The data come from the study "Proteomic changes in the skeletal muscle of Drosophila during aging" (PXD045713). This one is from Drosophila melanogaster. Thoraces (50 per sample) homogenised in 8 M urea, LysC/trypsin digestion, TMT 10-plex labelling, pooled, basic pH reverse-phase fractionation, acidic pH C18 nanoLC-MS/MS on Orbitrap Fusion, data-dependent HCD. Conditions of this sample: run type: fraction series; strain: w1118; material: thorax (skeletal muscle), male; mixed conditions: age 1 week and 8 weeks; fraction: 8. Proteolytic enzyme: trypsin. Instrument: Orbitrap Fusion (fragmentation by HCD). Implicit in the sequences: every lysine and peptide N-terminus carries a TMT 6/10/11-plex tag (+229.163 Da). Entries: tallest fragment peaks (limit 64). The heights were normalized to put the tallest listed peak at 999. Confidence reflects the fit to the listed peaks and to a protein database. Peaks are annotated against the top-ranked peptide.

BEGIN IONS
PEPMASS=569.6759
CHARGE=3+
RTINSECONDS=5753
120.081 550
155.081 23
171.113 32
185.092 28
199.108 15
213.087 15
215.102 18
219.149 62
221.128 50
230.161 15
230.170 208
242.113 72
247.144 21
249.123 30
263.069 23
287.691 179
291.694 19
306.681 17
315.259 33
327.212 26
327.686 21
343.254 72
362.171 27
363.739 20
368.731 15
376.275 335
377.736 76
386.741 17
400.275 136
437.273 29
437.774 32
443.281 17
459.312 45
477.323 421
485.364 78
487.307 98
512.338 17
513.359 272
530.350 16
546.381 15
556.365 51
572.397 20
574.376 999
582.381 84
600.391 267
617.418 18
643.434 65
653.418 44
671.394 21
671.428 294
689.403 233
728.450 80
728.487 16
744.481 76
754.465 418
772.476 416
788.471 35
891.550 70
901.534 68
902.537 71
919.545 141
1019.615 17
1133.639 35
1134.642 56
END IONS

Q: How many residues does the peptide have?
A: 12 residues in total.

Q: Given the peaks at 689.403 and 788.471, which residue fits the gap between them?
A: The spacing comes out at 99.068. That corresponds to valine (V), residue mass 99.068.

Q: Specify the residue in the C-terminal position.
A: That is lysine (K).

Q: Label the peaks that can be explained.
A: {"y1": 376.275, "y2": 477.323, "y3": 574.376, "y3++": 287.691, "y4": 689.403, "y5": 788.471, "b1": 343.254, "b2": 400.275, "b3": 513.359, "b4": 600.391, "b5": 671.428, "b6": 772.476, "b7": 919.545, "b9": 1133.639, "y2-H2O": 459.312, "y2-H2O++": 230.161, "y3-H2O": 556.365, "y4-H2O": 671.394, "b4-H2O": 582.381, "b5-H2O": 653.418, "b6-H2O": 754.465, "b7-H2O": 901.534, "a1": 315.259, "a3": 485.364, "a4": 572.397, "a5": 643.434, "a6": 744.481, "a7": 891.550, "int GI": 171.113, "int DP-CO": 185.092, "int PT": 199.108, "int DP": 213.087, "int VD": 215.102, "int FV-CO": 219.149, "int TF-CO": 221.128, "int FV": 247.144, "int TF": 249.123, "int FVD": 362.171, "F immonium": 120.081, "tag ion": 230.170, "b7-H2O iso1": 902.537}

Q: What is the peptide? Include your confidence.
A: LGISATFVDPTK - 99%

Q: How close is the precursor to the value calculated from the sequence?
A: The calculated m/z is 569.6746, so the error is +2.3 ppm.

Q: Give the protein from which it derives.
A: cystathionine gamma-lyase (Cth, O97121), residues 120 to 131.

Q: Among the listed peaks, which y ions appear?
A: y1, y2, y3, y4 and y5.

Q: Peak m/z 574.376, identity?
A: m/z 574.376, ion y3, the last 3 residues (PTK), charge 1+.